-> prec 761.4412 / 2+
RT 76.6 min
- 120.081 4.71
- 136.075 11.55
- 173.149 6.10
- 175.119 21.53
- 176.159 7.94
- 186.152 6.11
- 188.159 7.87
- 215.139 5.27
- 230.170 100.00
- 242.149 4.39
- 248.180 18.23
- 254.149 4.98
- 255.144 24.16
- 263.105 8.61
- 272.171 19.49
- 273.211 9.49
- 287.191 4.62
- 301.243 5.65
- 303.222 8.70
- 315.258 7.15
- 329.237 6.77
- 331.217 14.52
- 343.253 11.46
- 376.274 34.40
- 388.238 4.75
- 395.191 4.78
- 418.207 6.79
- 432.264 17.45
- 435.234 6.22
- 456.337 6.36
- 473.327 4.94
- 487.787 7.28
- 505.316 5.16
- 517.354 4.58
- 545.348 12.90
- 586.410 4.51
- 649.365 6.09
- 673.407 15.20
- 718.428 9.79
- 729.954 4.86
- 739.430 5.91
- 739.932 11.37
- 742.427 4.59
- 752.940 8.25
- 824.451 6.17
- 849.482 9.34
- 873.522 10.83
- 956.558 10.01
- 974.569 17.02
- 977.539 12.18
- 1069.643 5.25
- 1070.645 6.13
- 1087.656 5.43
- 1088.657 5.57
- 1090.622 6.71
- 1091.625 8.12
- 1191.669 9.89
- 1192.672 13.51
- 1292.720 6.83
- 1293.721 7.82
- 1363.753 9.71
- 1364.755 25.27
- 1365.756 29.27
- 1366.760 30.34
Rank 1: [TMT6plex]-TTIQSLTLYPR
Match confidence: 99%
Calculated mass: 1520.8765 Da; Precursor mass error: -5.7 ppm; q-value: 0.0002; Source protein: Symplekin (Sym, Q8MSU4); Residues the ladder does not order: S5-L6
Assignments: 136.075 -> immonium Y, 175.119 -> y1, 230.170 -> whole tag, 255.144 -> y2-NH3, 272.171 -> y2, 303.222 -> a1, 331.217 -> b1, 418.207 -> y3-NH3, 432.264 -> b2, 435.234 -> y3, 517.354 -> a3, 545.348 -> b3, 649.365 -> y5, 673.407 -> b4, 742.427 -> b5-H2O, 849.482 -> y7, 873.522 -> b6, 956.558 -> b7-H2O, 974.569 -> b7, 977.539 -> y8, 1069.643 -> b8-H2O, 1070.645 -> b8-H2O iso1, 1087.656 -> b8, 1088.657 -> b8 iso1, 1090.622 -> y9, 1091.625 -> y9 iso1, 1191.669 -> y10, 1192.672 -> y10 iso1

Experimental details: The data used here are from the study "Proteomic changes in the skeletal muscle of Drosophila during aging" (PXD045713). The sample was sourced from Drosophila melanogaster. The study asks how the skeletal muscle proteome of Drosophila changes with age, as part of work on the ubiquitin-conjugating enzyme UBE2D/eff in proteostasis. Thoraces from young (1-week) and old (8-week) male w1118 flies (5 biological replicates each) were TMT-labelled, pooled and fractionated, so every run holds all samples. Conditions of this sample: run type: fraction series; strain: w1118; material: thorax (skeletal muscle), male; mixed conditions: age 1 week and 8 weeks; fraction: 5. Proteins were cut into peptides with trypsin. Recorded with HCD fragmentation (instrument: Orbitrap Fusion).